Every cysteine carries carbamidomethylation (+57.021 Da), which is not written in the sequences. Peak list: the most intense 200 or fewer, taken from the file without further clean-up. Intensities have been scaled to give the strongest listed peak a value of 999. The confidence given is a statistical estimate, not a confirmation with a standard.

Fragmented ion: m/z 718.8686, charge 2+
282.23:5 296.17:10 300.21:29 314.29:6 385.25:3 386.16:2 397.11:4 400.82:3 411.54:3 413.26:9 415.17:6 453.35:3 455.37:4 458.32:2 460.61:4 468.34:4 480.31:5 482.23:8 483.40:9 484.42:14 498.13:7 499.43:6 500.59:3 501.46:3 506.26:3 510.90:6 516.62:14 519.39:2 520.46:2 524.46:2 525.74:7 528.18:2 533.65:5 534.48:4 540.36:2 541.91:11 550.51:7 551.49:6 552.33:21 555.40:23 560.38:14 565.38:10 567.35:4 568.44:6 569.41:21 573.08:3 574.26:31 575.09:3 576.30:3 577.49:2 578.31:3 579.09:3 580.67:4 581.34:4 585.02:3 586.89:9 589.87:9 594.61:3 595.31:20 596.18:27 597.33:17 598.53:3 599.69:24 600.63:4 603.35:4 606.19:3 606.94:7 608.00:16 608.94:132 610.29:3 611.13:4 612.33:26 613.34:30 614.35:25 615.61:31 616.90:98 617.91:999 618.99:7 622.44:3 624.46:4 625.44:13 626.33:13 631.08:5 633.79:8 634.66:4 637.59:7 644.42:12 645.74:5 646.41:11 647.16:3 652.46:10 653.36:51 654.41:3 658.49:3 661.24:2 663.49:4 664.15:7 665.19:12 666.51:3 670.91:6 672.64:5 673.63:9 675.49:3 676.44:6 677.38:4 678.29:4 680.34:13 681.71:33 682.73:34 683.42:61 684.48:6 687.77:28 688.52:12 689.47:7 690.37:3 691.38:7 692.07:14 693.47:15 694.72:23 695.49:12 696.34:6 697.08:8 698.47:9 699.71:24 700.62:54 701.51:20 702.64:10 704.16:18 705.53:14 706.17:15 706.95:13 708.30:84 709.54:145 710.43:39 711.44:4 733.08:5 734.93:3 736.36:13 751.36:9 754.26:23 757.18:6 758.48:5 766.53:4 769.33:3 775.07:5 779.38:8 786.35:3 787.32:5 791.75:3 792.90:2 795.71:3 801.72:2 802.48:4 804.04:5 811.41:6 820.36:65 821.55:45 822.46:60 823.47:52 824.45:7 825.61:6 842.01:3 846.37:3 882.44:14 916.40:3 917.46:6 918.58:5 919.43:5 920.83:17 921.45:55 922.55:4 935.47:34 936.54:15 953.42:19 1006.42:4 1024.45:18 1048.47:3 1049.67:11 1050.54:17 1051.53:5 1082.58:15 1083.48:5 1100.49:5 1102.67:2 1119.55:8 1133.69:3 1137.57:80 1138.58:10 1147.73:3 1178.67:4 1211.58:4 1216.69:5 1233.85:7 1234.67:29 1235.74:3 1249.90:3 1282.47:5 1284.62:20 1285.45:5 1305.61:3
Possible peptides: {"MAPSETHGAAAIFK[+6.0201]": "high, 99%"}
Modifications: a heavy SILAC label on K14 | Formula: C57[13C]6H99N17O19S | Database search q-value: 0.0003 | Taxon: Mus musculus | Stretches of unproven order: P3-E5, G8-A9, A10-K14
Assigned peaks: y5+ (555.40), y12-H2O++ (608.94), y12++ (617.91), y13++ (653.36), y7+ (683.42), y7+ isotope (684.48), p-H2O++ (709.54), b7+ (754.26), y8+ (820.36), y9+ (921.45), y9+ isotope (922.55), b10-H2O+ (935.47), b10-H2O+ isotope (936.54), y12+ (1234.67), y12+ isotope (1235.74)

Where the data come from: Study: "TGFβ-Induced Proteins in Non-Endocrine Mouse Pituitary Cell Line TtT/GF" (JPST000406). Sample source (organism): Mus musculus. Experimental condition: strain: TtT/GF; material: cultured cells; silac mix: vehicle (light) and TGFβ (heavy); fraction: fraction 15. Protein digestion was performed with trypsin. Acquisition instrument: LTQ Orbitrap. MS2 resolution: low (0.5 m/z tolerance).